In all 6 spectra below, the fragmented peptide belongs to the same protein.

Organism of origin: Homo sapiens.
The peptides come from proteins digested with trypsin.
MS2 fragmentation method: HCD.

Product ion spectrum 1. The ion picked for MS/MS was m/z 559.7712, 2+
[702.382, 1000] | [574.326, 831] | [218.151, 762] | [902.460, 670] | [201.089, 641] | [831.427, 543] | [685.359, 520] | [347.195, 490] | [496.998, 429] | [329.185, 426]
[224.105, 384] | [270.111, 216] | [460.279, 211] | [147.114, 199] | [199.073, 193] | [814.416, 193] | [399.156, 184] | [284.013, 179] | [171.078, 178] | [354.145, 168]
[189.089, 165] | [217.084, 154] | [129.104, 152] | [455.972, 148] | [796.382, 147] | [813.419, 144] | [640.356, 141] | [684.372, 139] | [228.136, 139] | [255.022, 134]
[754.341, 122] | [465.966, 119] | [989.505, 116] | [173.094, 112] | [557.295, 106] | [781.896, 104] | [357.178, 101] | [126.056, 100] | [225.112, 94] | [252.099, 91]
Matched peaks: 147.114 (y1), 218.151 (y2), 347.195 (y3), 460.279 (y4), 574.326 (y5), 702.382 (y6), 831.427 (y7), 902.460 (y8), 989.505 (y9), 217.084 (b2), 129.104 (y1-H2O), 329.185 (y3-H2O), 557.295 (y5-NH3), 685.359 (y6-NH3), 813.419 (y7-H2O), 199.073 (b2-H2O), 270.111 (b3-H2O), 399.156 (b4-H2O), 754.341 (b7-H2O), 189.089 (a2), 173.094 (int. AE-CO), 201.089 (int. AE), 228.136 (int. NL), 357.178 (int. NLQ(+0.98))
Proposed peptide: ESAEQNLQ(+0.98)AK
Assignment confidence: very strong, 99%

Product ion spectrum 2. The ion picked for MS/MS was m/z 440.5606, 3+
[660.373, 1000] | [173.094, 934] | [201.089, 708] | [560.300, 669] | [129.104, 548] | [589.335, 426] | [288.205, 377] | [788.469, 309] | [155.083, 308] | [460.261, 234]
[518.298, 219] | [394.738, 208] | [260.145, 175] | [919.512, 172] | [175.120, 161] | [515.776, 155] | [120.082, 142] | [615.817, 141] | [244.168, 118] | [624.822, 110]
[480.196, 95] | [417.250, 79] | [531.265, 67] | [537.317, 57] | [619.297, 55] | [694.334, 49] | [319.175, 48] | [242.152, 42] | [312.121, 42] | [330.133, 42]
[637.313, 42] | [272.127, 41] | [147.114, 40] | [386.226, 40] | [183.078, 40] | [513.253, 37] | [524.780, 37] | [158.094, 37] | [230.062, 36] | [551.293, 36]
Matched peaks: 175.120 (y1), 288.205 (y2), 417.250 (y3), 518.298 (y4), 589.335 (y5), 660.373 (y6), 788.469 (y7), 394.738 (y7(2+)), 919.512 (y8), 460.261 (y8(2+)), 524.780 (y9(2+)), 560.300 (y10(2+)), 624.822 (y11(2+)), 201.089 (b2), 272.127 (b3), 158.094 (y1-NH3), 386.226 (y7-NH3(2+)), 515.776 (y9-H2O(2+)), 551.293 (y10-H2O(2+)), 615.817 (y11-H2O(2+)), 183.078 (b2-H2O), 173.094 (a2), 260.145 (int. MK), 312.121 (int. EAE-H2O), 330.133 (int. EAE)
Proposed peptide: AEAEMKAATELR
Assignment confidence: very strong, 99%

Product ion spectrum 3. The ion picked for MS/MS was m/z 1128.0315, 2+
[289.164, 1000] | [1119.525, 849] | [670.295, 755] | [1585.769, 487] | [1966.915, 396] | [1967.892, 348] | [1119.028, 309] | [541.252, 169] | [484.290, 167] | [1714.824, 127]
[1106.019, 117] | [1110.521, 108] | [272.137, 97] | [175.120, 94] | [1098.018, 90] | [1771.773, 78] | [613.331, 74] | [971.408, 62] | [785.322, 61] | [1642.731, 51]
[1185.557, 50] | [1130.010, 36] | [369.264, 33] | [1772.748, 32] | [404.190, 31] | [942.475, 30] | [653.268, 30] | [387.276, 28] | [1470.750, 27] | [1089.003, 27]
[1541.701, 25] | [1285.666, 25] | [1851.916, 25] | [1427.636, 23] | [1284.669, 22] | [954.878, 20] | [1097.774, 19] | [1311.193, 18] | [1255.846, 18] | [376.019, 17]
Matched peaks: 175.120 (y1), 289.164 (y2), 404.190 (y3), 541.252 (y4), 670.295 (y5), 785.322 (y6), 971.408 (y7), 1185.557 (y9), 1427.636 (y11), 1541.701 (y12), 1642.731 (y13), 1771.773 (y14), 369.264 (b3), 484.290 (b4), 613.331 (b5), 942.475 (b8), 1284.669 (b11), 1470.750 (b12), 1585.769 (b13), 1714.824 (b14), 1966.915 (b16), 272.137 (y2-NH3), 653.268 (y5-NH3), 1119.028 (prec-H2O(2+)), 1119.525 (prec-NH3(2+)), 1285.666 (b11 iso1)
Proposed peptide: VLRN(+0.98)ETNNQTIWDEHDNR
Assignment confidence: very strong, 99%

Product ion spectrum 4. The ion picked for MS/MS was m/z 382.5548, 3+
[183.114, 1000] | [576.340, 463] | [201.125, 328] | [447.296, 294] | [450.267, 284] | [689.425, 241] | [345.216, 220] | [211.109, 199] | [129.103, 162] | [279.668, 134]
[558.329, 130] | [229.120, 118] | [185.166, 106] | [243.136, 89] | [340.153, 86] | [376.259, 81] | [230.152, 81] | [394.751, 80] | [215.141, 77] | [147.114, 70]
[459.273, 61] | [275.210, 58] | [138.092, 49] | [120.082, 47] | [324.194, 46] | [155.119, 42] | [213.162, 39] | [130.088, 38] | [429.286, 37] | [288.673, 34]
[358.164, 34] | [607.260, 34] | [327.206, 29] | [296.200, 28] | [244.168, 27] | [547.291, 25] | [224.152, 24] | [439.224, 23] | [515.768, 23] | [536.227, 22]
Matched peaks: 147.114 (y1), 275.210 (y2), 376.259 (y3), 447.296 (y4), 224.152 (y4(2+)), 576.340 (y5), 288.673 (y5(2+)), 689.425 (y6), 345.216 (y6(2+)), 394.751 (y7(2+)), 459.273 (y8(2+)), 229.120 (b2), 358.164 (b3), 129.103 (y1-H2O), 130.088 (y1-NH3), 429.286 (y4-H2O), 558.329 (y5-H2O), 279.668 (y5-H2O(2+)), 450.267 (y8-H2O(2+)), 211.109 (b2-H2O), 340.153 (b3-H2O), 439.224 (b4-H2O), 201.125 (a2), 185.166 (int. VI-CO), 213.162 (int. VI), 215.141 (int. IE-CO), 230.152 (int. TK), 243.136 (int. IE)
Proposed peptide: EVEVIEATKK
Assignment confidence: very strong, 99%

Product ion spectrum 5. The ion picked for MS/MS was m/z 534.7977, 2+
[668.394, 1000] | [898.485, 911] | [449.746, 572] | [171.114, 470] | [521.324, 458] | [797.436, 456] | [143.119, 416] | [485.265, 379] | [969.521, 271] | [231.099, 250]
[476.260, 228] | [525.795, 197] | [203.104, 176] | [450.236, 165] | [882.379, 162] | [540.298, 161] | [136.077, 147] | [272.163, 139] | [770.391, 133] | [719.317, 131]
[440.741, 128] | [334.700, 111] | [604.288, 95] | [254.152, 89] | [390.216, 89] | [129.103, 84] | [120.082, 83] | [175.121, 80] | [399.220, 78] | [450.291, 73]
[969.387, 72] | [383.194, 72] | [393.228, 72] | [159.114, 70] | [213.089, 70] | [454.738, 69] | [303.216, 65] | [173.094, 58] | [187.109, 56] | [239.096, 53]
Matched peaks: 303.216 (y2), 521.324 (y4), 668.394 (y5), 334.700 (y5(2+)), 797.436 (y6), 399.220 (y6(2+)), 898.485 (y7), 449.746 (y7(2+)), 969.521 (y8), 485.265 (y8(2+)), 171.114 (b2), 272.163 (b3), 129.103 (y1-H2O), 390.216 (y6-H2O(2+)), 440.741 (y7-H2O(2+)), 476.260 (y8-H2O(2+)), 254.152 (b3-H2O), 383.194 (b4-H2O), 143.119 (a2), 525.795 (prec-H2O(2+)), 173.094 (int. AT), 203.104 (int. TE-CO), 213.089 (int. TE-H2O), 231.099 (int. TE), 120.082 (imm(F))
Proposed peptide: VATEFAFRK
Assignment confidence: very strong, 99%

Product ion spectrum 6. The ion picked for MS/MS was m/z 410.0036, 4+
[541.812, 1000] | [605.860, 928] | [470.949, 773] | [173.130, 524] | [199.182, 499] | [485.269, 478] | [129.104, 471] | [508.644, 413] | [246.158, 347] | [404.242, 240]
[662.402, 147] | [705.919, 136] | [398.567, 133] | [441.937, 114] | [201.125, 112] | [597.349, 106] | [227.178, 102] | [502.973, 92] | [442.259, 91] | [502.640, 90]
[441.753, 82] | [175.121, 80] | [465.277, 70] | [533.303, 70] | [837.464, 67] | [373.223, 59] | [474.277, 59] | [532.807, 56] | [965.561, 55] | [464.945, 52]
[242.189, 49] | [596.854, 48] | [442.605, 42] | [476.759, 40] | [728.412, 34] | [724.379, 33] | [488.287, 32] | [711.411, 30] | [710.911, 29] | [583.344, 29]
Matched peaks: 175.121 (y1), 246.158 (y2), 488.287 (y4), 373.223 (y6(2+)), 441.753 (y7(2+)), 485.269 (y8(2+)), 541.812 (y9(2+)), 605.860 (y10(2+)), 404.242 (y10(3+)), 662.402 (y11(2+)), 441.937 (y11(3+)), 705.919 (y12(2+)), 470.949 (y12(3+)), 508.644 (y13(3+)), 227.178 (b2), 728.412 (y6-NH3), 476.759 (y8-NH3(2+)), 532.807 (y9-H2O(2+)), 533.303 (y9-NH3(2+)), 596.854 (y10-H2O(2+)), 597.349 (y10-NH3(2+)), 199.182 (a2), 173.130 (int. LS-CO), 201.125 (int. LS), 242.189 (int. LK), 442.259 (y7(2+) iso1)
Proposed peptide: LLSLKLSHTRLEAR
Assignment confidence: very strong, 99%

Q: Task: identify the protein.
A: Tektin-2 (TEKT2, Q9UIF3).

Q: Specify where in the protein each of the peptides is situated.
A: VLRNETNNQTIWDEHDNR (44-61), ESAEQNLQAK (97-106), EVEVIEATKK (140-149), AEAEMKAATELR (229-240), VATEFAFRK (259-267), LLSLKLSHTRLEAR (308-321).

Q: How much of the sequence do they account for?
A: A total of 73 of 430 residues (17%).